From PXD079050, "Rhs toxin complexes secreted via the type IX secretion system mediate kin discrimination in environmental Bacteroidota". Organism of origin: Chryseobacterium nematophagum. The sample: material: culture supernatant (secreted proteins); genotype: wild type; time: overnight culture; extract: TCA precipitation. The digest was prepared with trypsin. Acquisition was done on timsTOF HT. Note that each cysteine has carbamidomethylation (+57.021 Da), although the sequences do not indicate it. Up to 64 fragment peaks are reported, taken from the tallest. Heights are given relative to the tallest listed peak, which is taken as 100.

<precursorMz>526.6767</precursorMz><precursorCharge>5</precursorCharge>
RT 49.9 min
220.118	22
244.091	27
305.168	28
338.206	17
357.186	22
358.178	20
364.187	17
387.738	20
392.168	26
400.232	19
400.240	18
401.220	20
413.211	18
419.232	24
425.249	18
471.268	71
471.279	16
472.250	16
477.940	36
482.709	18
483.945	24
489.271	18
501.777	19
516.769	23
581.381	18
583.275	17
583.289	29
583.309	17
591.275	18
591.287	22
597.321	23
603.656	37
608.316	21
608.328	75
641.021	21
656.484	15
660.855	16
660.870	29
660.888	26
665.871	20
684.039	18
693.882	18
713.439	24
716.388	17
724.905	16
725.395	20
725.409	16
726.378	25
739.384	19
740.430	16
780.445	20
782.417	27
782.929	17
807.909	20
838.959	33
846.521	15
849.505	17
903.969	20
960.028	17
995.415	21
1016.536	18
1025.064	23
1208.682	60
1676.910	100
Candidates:
- AFSLYELELDQIKN[+0.9840]DLKHAPQR: likely, 70%
- AFSLYELELDQ[+0.9840]IKNDLKHAPQR: long shot, 15%
Localization is not certain.
Protein's organism: Chryseobacterium nematophagum | Measured neutral mass: 2628.347 Da
Fragment matches, taking the likeliest candidate:
220.118	22 <none>
244.091	27 <none>
305.168	28 <none>
338.206	17 <none>
357.186	22 <none>
358.178	20 <none>
364.187	17 <internal SLY>
387.738	20 <none>
392.168	26 <none>
400.232	19 <y3>
400.240	18 <none>
401.220	20 <b4-H2O>
413.211	18 <none>
419.232	24 <b4>
425.249	18 <none>
471.268	71 <y4>
471.279	16 <none>
472.250	16 <none>
477.940	36 <none>
482.709	18 <none>
483.945	24 <none>
489.271	18 <none>
501.777	19 <none>
516.769	23 <none>
581.381	18 <none>
583.275	17 <none>
583.289	29 <none>
583.309	17 <none>
591.275	18 <none>
591.287	22 <none>
597.321	23 <none>
603.656	37 <none>
608.316	21 <none>
608.328	75 <y5>
641.021	21 <none>
656.484	15 <none>
660.855	16 <none>
660.870	29 <y11++>
660.888	26 <none>
665.871	20 <none>
684.039	18 <none>
693.882	18 <none>
713.439	24 <none>
716.388	17 <y12-NH3++>
724.905	16 <y12++>
725.395	20 <none>
725.409	16 <y12++ M+1>
726.378	25 <none>
739.384	19 <none>
740.430	16 <none>
780.445	20 <none>
782.417	27 <y13++>
782.929	17 <none>
807.909	20 <none>
838.959	33 <y14++>
846.521	15 <none>
849.505	17 <y7>
903.969	20 <none>
960.028	17 <y16++>
995.415	21 <none>
1016.536	18 <none>
1025.064	23 <none>
1208.682	60 <none>
1676.910	100 <y14>